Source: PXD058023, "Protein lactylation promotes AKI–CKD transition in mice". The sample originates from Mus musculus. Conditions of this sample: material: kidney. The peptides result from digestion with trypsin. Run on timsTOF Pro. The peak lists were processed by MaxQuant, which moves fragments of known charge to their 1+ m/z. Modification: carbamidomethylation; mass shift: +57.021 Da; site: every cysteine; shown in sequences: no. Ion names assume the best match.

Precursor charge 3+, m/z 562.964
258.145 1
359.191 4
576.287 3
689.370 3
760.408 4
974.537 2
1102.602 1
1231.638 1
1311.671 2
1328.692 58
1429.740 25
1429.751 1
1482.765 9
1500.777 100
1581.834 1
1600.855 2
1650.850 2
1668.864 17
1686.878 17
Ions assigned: 576.287 y4 | 689.370 y5 | 760.408 y6 | 974.537 y7 | 1102.602 y8 | 1231.638 y9 | 1328.692 y10 | 1429.740 y11 | 1500.777 y12 | 258.145 b3 | 359.191 b4 | 1311.671 y10-NH3 | 1482.765 y12-H2O | 1581.834 y13-H2O | 1686.878 prec
First choice: SVATPEQK(hib)ALTYHR
Chance of being right: 90%
Runners-up: nothing close
Calculated monoisotopic mass: 1685.8737 Da
Matched intensity: 91%
Backbone bonds with an ion: 9 of 13
Protein: Glutathione hydrolase 1 proenzyme (Ggt1, Q60928)
Protein's organism: Mus musculus
Order not fixed by the main ion series: S1-V2, T11-R14